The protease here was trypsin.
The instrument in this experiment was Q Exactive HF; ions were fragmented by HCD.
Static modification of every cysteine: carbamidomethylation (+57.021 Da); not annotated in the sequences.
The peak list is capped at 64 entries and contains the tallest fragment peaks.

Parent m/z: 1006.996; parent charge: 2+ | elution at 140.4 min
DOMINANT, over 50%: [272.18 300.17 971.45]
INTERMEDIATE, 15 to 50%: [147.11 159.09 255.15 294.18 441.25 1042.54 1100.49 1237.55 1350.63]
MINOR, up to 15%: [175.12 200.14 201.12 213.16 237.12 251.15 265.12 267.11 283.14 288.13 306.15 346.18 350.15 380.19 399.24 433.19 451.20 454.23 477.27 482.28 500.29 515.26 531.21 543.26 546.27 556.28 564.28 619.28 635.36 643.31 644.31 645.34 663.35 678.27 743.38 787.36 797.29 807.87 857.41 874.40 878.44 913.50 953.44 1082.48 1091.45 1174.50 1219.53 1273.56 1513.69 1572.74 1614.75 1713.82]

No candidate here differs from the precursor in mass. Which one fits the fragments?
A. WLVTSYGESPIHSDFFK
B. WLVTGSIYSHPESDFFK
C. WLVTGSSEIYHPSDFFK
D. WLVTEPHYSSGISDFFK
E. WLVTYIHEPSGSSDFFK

Candidate E.

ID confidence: very high, 99%
Assigned peaks: 971.45 = y9, 300.17 = b2, 272.18 = a2, 1237.55 = y11, 294.18 = y2, 1100.49 = y10, 147.11 = y1, 159.09 = immonium W, 1350.63 = y12, 1042.54 = b8, 441.25 = y3, 1082.48 = y10-H2O, 1614.75 = y14, 267.11 = HE internal, 531.21 = PSGSSD internal, 619.28 = y11++, 399.24 = b3, 482.28 = b4-H2O, 1513.69 = y13, 953.44 = y9-H2O, 201.12 = VT internal, 1713.82 = y15, 787.36 = y7, 913.50 = b7, 645.34 = b5-H2O, 265.12 = TY internal, 663.35 = b5, 1572.74 = b14, 451.20 = HEPS internal, 380.19 = IHE internal, 643.31 = y5, 500.29 = b4, 251.15 = IH internal, 477.27 = LVTY internal, 857.41 = y15++, 874.40 = y8, 213.16 = LV internal, 543.26 = YIHE internal, 515.26 = TYIH internal, 807.87 = y14++, 556.28 = y4, 1219.53 = y11-H2O, 237.12 = TY-CO internal